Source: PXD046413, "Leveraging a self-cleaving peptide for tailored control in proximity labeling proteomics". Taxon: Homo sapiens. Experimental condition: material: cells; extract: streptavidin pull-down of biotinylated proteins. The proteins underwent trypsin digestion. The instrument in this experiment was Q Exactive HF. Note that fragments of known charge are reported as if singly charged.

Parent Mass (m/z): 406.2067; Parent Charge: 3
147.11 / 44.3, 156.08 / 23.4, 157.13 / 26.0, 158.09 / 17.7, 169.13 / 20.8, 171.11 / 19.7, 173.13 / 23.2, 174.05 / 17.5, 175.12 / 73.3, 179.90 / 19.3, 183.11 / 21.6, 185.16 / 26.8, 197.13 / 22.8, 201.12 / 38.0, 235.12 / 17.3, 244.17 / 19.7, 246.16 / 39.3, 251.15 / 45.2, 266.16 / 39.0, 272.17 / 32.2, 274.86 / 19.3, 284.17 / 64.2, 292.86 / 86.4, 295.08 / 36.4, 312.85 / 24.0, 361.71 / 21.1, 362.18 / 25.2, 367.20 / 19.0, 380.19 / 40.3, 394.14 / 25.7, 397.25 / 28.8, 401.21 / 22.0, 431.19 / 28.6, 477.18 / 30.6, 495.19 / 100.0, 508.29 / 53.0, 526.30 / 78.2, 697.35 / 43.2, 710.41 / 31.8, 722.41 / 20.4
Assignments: {"495.19": "b4", "526.30": "y4", "284.17": "y2", "508.29": "y4-H2O", "147.11": "y1", "380.19": "internal-ELH", "266.16": "y2-H2O", "295.08": "b2", "477.18": "b4-H2O", "397.25": "y3", "431.19": "b4-CH4SO", "394.14": "b3", "362.18": "internal-ELH-H2O", "361.71": "y6²⁺", "722.41": "y6"}
Best hit: M[Oxidation]M[Oxidation]VTPVELHK
Confidence: confident, 99%
Modified residues: oxidation on M1 and oxidation on M2
Molecular formula: C52H89N13O16S2
Calculated mass: 1215.5992 Da
Precursor error: -0.7 ppm
Bonds covered: 7 of 9
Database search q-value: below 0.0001